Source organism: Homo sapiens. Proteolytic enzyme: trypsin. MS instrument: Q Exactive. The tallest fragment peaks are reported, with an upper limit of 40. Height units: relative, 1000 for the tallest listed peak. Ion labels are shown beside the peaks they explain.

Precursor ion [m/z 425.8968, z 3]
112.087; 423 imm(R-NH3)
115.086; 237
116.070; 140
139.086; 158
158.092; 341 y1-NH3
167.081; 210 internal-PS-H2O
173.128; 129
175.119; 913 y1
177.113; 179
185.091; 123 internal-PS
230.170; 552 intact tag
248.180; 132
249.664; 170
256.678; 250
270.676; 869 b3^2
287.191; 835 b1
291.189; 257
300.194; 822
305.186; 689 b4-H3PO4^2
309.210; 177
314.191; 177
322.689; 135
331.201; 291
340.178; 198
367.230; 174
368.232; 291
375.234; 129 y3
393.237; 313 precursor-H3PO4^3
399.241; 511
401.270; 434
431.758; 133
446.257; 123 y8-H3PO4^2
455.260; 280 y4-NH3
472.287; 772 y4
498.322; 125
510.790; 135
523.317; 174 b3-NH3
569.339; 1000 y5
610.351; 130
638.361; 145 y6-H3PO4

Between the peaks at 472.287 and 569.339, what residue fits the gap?
The residue mass of proline (P) is 97.053, which matches the gap of 97.052.

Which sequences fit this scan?
(+229.16)-GPRS(+79.97)PPSLR, 99%

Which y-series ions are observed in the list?
y1, y3, y4 and y5.

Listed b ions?
b1 and b3.

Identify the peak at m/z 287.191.
Assignment for m/z 287.191: b1, i.e. the first residue (G), charge 1+.

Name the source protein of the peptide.
Microtubule-associated protein 1S (MAP1S, Q66K74), residues 579 to 587.